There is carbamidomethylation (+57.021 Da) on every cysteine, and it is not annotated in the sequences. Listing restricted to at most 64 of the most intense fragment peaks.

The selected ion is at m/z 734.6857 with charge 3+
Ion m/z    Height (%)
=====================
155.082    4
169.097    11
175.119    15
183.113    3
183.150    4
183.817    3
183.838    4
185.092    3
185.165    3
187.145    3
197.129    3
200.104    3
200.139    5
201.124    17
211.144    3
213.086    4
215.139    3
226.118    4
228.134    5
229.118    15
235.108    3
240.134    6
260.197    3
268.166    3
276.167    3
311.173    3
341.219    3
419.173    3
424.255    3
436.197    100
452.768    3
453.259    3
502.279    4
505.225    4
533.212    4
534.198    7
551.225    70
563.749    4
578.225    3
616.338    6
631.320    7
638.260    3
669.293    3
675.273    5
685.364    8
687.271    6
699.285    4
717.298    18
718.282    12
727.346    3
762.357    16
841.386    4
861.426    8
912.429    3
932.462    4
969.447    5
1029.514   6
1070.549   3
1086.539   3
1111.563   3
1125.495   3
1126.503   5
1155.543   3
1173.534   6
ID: AIEHFNEAGFGPAVMENVNR
Chance of being right: 0.99
Other possibilities: none
Modifications: none; Formula: C96H144N28O30S; Matched intensity: 17%; Cleavages seen: 12 of 19; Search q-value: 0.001; Protein: RNA helicase (vbh-1, Q65XX1); Observed mass: 2201.035 Da; Peptide ends: one end was not made by the enzyme
Annotation:
* 175.119 = y1 +R
* 502.279 = y4 +NVN
* 631.320 = y5 +E
* 762.357 = y6 +M
* 861.426 = y7 +V
* 932.462 = y8 +A
* 1029.514 = y9 +P
* 1086.539 = y10 +G
* 226.118 = b4++
* 841.386 = b7 +FNE
* 912.429 = b8 +A
* 969.447 = b9 +G
* 1173.534 = b11 +FG

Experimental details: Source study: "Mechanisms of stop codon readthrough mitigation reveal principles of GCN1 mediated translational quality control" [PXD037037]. Organisms in this study: Caenorhabditis elegans and Homo sapiens. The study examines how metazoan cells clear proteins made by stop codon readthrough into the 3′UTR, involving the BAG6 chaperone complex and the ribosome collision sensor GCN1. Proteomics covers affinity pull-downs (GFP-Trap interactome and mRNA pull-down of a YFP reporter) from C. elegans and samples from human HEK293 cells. Proteins were proteolysed with trypsin. Tandem mass spectra were obtained on Q Exactive HF by means of HCD fragmentation.